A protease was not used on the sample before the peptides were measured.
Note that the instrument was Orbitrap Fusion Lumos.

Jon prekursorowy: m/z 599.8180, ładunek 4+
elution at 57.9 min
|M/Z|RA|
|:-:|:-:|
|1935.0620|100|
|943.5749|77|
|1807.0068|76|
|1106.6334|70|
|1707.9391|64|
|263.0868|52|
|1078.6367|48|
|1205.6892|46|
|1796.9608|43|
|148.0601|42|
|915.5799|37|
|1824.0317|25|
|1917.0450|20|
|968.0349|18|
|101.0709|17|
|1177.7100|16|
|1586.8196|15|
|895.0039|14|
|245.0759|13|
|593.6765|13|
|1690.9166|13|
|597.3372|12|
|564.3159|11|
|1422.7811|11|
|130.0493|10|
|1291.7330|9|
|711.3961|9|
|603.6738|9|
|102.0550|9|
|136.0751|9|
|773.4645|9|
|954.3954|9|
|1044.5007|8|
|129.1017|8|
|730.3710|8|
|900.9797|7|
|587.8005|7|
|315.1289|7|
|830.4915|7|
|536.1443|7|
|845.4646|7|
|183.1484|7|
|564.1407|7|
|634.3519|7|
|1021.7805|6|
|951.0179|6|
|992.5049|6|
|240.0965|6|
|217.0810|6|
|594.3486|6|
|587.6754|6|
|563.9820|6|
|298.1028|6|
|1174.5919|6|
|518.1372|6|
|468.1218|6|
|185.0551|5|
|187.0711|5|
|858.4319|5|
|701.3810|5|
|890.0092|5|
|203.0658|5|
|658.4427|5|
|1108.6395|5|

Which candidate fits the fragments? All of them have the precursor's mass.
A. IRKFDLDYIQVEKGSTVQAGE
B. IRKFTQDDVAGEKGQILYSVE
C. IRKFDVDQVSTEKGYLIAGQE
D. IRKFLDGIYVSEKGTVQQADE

It is D, IRKFLDGIYVSEKGTVQQADE. Matched b and y ions: 2 for A, 1 for B, 1 for C and 13 for D.

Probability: 99%
Identified fragments: imm. Q 101.0709, imm. E 102.0550, y1-H2O 130.0493, imm. Y 136.0751, y1 148.0601, int(AD) 187.0711, int(SE) 217.0810, y2-H2O 245.0759, y2 263.0868, int(QAD) 315.1289, b10-H2O 2+ 594.3486, b5 658.4427, b12 2+ 711.3961, b6 773.4645, b7 830.4915, b15-H2O 2+ 845.4646, b16-H2O 2+ 895.0039, a8 915.5799, b8 943.5749, b17 2+ 968.0349, a9 1078.6367, b9 1106.6334, a10 1177.7100, b10 1205.6892, b15-NH3 1690.9166, b15 1707.9391, b16 1807.0068, b17-H2O 1917.0450, b17 1935.0620